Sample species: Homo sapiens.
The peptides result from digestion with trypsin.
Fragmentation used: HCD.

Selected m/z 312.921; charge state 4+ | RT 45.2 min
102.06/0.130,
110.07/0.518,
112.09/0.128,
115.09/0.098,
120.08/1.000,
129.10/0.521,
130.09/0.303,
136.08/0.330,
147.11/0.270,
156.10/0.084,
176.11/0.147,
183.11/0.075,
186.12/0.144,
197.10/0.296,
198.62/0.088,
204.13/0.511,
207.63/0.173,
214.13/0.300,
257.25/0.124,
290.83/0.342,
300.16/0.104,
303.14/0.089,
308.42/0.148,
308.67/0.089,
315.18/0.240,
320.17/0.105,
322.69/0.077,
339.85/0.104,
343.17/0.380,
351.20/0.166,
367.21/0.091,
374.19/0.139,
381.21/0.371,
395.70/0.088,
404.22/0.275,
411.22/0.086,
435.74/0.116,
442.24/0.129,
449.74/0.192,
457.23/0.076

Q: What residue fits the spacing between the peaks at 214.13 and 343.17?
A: Delta = 129.04; match: glutamate (E) (residue mass 129.04).

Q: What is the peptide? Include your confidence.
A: GREVYRHFGK (very high)

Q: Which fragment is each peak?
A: 102.06 (E immonium), 110.07 (H immonium), 112.09 (R-NH3 immonium), 120.08 (F immonium), 129.10 (y1-H2O), 130.09 (y1-NH3), 136.08 (Y immonium), 147.11 (y1), 176.11 (y3^2), 186.12 (y2-H2O), 197.10 (b2-NH3), 204.13 (y2), 214.13 (b2), 300.16 (b7^3), 308.42 (prec-H2O^4), 308.67 (prec-NH3^4), 315.18 (a3), 320.17 (internal YR), 322.69 (y5^2), 343.17 (b3), 351.20 (y3), 381.21 (b6^2), 395.70 (y6-NH3^2), 404.22 (y6^2), 442.24 (b4), 449.74 (b7^2), 457.23 (internal YRH)